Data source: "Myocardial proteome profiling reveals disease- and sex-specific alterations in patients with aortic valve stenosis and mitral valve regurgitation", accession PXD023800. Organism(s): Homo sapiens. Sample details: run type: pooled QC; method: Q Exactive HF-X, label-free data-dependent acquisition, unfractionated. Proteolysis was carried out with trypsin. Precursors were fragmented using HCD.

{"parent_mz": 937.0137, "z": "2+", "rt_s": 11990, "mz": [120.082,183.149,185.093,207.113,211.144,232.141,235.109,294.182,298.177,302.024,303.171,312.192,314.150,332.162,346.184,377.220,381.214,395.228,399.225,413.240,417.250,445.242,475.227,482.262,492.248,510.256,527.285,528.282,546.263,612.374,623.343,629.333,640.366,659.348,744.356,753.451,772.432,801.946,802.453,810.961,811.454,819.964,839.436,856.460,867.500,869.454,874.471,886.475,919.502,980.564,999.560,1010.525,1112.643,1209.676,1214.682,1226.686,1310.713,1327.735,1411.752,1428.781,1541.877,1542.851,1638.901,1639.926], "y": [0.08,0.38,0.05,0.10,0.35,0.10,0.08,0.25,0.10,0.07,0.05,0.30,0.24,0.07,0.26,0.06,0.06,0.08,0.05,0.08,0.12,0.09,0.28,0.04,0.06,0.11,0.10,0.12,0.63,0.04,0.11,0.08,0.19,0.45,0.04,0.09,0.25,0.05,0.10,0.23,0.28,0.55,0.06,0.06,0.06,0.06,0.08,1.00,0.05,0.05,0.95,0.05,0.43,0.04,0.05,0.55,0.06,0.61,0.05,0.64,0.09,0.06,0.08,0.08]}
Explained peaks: 232.141: y2+ +GR, 346.184: y3+ +N, 475.227: y4+ +E, 546.263: y5+ +A, 659.348: y6+ +L, 772.432: y7+ +L, 886.475: y8+ +N, 999.560: y9+ +I, 1112.643: y10+ +L, 1226.686: y11+ +N, 1327.735: y12+ +T, 1428.781: y13+ +T, 1541.877: y14+ +L, 819.964: y15++ +P, 235.109: b2+ +FS, 332.162: b3+ +P, 445.242: b4+ +L, 874.471: b8+, 1214.682: b11+ +INL, 869.454: y8-NH3+, 1411.752: y13-NH3+, 810.961: y15-H2O++, 811.454: y15-NH3++, 314.150: b3-H2O+, 528.282: b5-H2O+, 629.333: b6-H2O+, 744.356: b7-NH3+, 856.460: b8-H2O+, 207.113: a2+, 417.250: a4+, 183.149: internal PL-CO, 185.093: internal SP, 211.144: internal PL, 294.182: internal PLT-H2O, 298.177: internal SPL, 312.192: internal PLT, 399.225: internal SPLT, 413.240: internal PLTT, 527.285: internal PLTTN, 640.366: internal PLTTNL, 120.082: imm(F)
Candidates:
* FSPLTTNLINLLAENGR, 99%
Modifications: none
Molecular formula: C83H137N23O26
Calculated mass: 1872.0105 Da
Precursor mass error: +1.2 ppm
Intensity explained: 87%
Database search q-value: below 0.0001
From protein: ATP synthase peripheral stalk subunit OSCP, mitochondrial (ATP5PO, P48047)
Measured neutral mass: 1872.013 Da